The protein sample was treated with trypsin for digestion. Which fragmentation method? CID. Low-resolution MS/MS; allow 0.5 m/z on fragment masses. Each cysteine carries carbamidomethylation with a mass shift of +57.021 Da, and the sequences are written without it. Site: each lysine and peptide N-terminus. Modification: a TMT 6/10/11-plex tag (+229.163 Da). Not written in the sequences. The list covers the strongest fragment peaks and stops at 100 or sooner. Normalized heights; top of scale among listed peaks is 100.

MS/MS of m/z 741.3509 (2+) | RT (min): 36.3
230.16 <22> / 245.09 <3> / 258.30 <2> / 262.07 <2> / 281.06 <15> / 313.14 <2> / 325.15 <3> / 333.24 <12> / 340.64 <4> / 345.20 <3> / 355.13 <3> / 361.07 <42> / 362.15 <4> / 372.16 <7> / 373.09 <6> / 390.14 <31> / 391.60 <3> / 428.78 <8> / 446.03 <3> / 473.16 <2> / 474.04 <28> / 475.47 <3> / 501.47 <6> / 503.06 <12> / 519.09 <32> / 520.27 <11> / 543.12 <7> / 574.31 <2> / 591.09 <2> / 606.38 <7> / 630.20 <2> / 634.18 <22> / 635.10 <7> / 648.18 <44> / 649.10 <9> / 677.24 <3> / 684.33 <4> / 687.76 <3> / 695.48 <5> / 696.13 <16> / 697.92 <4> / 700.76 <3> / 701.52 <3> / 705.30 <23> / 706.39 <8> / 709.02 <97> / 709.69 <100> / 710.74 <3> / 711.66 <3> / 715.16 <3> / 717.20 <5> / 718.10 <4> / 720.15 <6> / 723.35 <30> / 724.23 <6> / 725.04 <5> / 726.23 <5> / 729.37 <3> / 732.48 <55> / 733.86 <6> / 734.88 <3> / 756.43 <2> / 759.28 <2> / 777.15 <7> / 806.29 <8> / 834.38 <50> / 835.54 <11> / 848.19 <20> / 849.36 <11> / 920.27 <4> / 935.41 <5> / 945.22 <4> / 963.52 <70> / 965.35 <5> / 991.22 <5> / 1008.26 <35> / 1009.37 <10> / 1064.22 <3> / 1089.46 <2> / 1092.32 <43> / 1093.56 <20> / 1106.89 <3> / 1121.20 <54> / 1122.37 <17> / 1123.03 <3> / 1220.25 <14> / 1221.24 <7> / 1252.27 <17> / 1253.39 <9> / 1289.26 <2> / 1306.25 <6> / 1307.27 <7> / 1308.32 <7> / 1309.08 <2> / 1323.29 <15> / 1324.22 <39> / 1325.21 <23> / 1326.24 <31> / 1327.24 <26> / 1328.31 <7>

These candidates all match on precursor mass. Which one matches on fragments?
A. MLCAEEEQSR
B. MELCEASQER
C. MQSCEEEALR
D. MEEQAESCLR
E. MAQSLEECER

Candidate A, MLCAEEEQSR. b and y ions matched: 17 for A, 5 for B, 4 for C, 4 for D and 4 for E.

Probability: 0.99
Peak annotations: y2 (262.07), y3 (390.14), y4 (519.09), y5 (648.18), y6 (777.15), y7 (848.19), y8 (1008.26), y9 (1121.20), b1 (361.07), b2 (474.04), b3 (634.18), b4 (705.30), b5 (834.38), b7 (1092.32), y3-H2O (372.16), y5-H2O (630.20), y6-H2O (759.28), y8-NH3 (991.22), b6-H2O (945.22), a4 (677.24), a5 (806.29), p-H2O++ (732.48), b1 iso1 (362.15), y4 iso1 (520.27), b3 iso1 (635.10), y5 iso1 (649.10), b4 iso1 (706.39), b5 iso1 (835.54), y7 iso1 (849.36), y8 iso1 (1009.37), y9 iso1 (1122.37)